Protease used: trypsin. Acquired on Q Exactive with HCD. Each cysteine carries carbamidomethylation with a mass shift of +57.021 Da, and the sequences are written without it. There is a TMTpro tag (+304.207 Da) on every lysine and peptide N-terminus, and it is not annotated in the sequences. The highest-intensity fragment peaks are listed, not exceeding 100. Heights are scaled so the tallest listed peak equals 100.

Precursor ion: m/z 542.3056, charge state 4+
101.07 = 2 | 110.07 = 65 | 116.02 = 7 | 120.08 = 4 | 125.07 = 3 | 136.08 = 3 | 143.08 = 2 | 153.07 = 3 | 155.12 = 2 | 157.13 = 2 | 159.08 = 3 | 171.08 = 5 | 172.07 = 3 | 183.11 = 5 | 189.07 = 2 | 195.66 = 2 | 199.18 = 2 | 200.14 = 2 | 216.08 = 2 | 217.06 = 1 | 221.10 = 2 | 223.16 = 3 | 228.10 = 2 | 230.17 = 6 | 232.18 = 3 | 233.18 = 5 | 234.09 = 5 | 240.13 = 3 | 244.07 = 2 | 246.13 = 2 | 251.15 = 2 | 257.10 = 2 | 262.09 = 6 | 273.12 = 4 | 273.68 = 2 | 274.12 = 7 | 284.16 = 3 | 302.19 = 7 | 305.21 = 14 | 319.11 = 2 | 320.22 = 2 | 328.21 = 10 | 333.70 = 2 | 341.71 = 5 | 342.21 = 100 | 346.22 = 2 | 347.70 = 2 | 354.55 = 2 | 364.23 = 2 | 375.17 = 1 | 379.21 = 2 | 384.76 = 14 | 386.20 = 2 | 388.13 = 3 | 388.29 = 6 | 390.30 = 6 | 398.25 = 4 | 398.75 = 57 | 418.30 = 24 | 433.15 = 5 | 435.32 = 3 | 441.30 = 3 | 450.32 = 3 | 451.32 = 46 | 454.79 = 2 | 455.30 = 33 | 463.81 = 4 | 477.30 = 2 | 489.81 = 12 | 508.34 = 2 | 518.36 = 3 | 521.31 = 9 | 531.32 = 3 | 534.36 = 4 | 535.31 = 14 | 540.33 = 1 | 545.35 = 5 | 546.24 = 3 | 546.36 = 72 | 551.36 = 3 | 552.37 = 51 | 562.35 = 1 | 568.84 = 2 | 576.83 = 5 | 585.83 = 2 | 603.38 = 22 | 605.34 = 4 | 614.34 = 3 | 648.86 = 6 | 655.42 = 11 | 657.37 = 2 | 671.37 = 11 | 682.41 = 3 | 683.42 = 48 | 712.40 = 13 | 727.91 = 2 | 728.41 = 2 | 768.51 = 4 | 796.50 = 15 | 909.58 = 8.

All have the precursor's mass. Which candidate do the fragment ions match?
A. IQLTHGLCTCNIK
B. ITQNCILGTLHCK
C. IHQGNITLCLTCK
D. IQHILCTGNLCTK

D, namely IQHILCTGNLCTK.

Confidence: 99%
What each peak is:
imm Q: 101.07
imm H: 110.07
int. TG: 159.08
int. GN: 172.07
int. HI-28: 223.16
int. CT-28: 234.09
int. CT-18: 244.07
int. LC-28: 246.13
int. HI: 251.15
int. CT: 262.09
int. TGN: 273.12
int. LC: 274.12
cleaved tag: 305.21
int. CTG: 319.11
b3-17^2: 333.70
b3^2: 342.21
y3-18^2: 347.70
int. LCT: 375.17
int. QHI: 379.21
int. TGNL: 386.20
a1: 390.30
b4^2: 398.75
b1: 418.30
int. CTGN: 433.15
y1: 451.32
b5^2: 455.30
a2: 518.36
y2-18: 534.36
b6^2: 535.31
b2: 546.36
y2: 552.37
b7-18^2: 576.83
b7^2: 585.83
b8-18^2: 605.34
b8^2: 614.34
a3: 655.42
b9^2: 671.37
b3: 683.42
y3: 712.40
b10^2: 727.91
b10^2 iso1: 728.41
a4: 768.51
b4: 796.50
b5: 909.58